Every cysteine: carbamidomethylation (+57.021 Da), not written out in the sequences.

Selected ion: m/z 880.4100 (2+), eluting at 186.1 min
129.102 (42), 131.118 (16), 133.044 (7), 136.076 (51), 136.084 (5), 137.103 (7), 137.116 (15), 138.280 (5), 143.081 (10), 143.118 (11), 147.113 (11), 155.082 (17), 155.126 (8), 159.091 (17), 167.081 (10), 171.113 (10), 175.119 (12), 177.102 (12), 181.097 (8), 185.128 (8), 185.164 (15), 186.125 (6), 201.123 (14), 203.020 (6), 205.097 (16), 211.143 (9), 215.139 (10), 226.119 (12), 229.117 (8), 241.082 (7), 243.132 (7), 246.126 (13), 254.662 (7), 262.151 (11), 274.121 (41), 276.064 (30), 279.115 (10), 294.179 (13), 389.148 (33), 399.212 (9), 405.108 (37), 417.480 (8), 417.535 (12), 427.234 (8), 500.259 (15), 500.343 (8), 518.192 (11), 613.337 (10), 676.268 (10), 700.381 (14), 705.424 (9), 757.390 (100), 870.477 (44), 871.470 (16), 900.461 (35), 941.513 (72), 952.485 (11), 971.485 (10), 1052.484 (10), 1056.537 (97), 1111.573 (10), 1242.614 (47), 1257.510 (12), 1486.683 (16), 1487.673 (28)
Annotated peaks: 133.044 immonium C(cam); 143.118 internal-LG-CO; 159.091 immonium W; 171.113 internal-LG; 175.119 y1; 185.128 internal-AL; 201.123 internal-SL; 215.139 internal-LT; 246.126 a2; 262.151 y2; 274.121 b2; 276.064 internal-CD; 389.148 b3; 399.212 y3; 405.108 internal-CDQ(+0.98); 427.234 y8-NH3++; 500.259 y4; 518.192 b4; 613.337 y5; 700.381 y6; 757.390 y7; 870.477 y8; 941.513 y9; 1056.537 y10; 1242.614 y11; 1486.683 y13; 1487.673 y13 isotope
Sequences that fit:
1. ICDQ(+0.98)WDALGSLTHSR - near certain
Modified residues: deamidation on Q4
Share of listed intensity explained: 60%
From protein: Alpha-actinin-4 (ACTN4, O43707)
Location: 498-512
Organism: Homo sapiens
Neutral mass: 1758.805 Da
Order taken from the database: I1-C2

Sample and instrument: The sample is from Homo sapiens. Primary stromal cell lysates mixed with a heavy SILAC spike-in standard, digested, fractionated into about 6 fractions and analysed by LC-MS/MS on a Q Exactive Orbitrap. Recorded for this sample: material: eutopic endometrial stromal cells; clinical group: control (no endometriosis); method: SILAC spike-in standard, Q Exactive LC-MS/MS. Peptides were generated by digestion with trypsin. The data were collected using HCD fragmentation.